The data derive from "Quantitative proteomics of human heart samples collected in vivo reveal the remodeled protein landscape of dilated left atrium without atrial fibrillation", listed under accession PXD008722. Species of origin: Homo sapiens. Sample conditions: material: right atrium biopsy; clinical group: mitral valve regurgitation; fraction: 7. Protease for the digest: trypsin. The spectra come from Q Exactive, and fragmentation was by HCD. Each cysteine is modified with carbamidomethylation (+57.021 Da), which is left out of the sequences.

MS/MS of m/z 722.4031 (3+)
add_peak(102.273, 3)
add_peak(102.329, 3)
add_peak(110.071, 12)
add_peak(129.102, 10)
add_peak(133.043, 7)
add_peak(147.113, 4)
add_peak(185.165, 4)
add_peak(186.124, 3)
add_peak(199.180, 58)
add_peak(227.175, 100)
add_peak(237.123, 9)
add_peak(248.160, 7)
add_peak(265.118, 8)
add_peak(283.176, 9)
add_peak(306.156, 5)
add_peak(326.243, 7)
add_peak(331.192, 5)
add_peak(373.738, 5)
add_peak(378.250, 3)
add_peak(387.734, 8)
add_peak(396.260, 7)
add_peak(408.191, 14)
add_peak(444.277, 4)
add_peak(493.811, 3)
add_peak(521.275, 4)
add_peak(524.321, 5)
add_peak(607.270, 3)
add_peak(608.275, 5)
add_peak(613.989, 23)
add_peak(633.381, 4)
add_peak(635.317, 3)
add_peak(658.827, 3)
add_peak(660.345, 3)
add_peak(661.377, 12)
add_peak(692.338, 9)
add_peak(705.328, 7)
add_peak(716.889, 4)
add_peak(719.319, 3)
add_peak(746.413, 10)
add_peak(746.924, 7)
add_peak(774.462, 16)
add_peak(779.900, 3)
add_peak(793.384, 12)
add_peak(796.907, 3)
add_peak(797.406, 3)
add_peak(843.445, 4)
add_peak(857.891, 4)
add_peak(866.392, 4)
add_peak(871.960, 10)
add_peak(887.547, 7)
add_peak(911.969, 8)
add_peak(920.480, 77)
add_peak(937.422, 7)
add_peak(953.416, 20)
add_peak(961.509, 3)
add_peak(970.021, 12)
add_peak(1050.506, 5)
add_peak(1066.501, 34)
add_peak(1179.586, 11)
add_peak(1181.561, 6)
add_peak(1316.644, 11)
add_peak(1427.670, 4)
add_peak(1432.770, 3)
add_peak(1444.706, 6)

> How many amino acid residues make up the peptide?
19 residues long.

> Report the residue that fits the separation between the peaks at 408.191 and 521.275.
The gap comes to 113.084. The residue that fits is leucine or isoleucine (L/I), residue mass 113.084.

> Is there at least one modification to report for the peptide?
No, nothing to report.

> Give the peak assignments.
110.071	imm(H)
129.102	y1-H2O
133.043	imm(C(cam))
147.113	y1
186.124	internal-GK
199.180	a2
227.175	b2
248.160	y2
283.176	internal-PGK
326.243	b3
396.260	internal-PGKI
408.191	y3
493.811	b9(2+)
521.275	y4
524.321	internal-PGKIQ
613.989	y16(3+)
635.317	y5
658.827	y11(2+)
661.377	internal-PGKIQH
692.338	y6
793.384	y7
843.445	y14(2+)
871.960	y15(2+)
911.969	y16-NH3(2+)
920.480	y16(2+)
953.416	y8
961.509	y17-NH3(2+)
970.021	y17(2+)
1066.501	y9
1179.586	y10
1316.644	y11
1427.670	y12-NH3
1444.706	y12

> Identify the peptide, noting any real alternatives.
LLVPGKIQHILCTGNLCTK - 0.99